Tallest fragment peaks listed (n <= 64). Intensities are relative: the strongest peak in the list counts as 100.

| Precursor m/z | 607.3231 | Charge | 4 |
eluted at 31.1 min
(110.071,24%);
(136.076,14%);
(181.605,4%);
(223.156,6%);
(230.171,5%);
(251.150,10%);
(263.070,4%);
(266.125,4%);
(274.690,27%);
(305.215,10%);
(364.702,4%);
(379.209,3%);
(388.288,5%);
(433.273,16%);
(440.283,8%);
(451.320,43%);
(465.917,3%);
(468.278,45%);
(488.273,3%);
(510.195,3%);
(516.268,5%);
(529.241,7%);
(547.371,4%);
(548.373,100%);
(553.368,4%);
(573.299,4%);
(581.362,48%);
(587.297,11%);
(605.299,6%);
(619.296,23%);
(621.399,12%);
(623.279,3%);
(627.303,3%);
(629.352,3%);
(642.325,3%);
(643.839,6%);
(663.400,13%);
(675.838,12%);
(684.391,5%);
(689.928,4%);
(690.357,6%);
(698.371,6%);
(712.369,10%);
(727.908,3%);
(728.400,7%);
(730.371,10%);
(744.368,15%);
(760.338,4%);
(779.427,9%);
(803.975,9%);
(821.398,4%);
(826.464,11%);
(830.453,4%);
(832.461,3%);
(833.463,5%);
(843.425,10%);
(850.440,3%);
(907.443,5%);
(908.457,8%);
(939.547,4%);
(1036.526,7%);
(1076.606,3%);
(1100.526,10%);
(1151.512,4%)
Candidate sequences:
1. [TMTpro]-YLM[Oxidation]DEGAHLHIYDPK[TMTpro]: near certain, 99%
Calculated mass: 2425.2597 Da
Precursor mass error: +1.5 ppm
Explained intensity: 71%
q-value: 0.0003
Protein: UDP-glucose 6-dehydrogenase (Ugdh, O70475)
Position in protein: 356-370
Identified fragments: 110.071 is immonium H; 136.076 is immonium Y; 223.156 is HL-CO internal; 251.150 is HL internal; 263.070 is M[Oxidation]D internal; 266.125 is GAH internal; 274.690 is y2++; 305.215 is whole tag; 379.209 is GAHL internal; 440.283 is a1; 451.320 is y1; 468.278 is b1; 529.241 is HIYD internal; 548.373 is y2; 553.368 is a2; 581.362 is b2; 619.296 is b8++; 663.400 is y3; 675.838 is b9++; 727.908 is y10++; 728.400 is b3; 744.368 is b10++; 779.427 is b4-CH4SO; 826.464 is y4; 843.425 is b4; 939.547 is y5; 1036.526 is b7-CH4SO; 1076.606 is y6; 1100.526 is b7

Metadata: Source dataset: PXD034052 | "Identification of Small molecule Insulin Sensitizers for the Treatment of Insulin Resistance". Derived from Mus musculus. Conditions of this sample: multiplex: pooled TMTpro-16plex channels of mixed experimental conditions. The digesting enzyme was trypsin. How were the spectra acquired? On Orbitrap Eclipse, using HCD.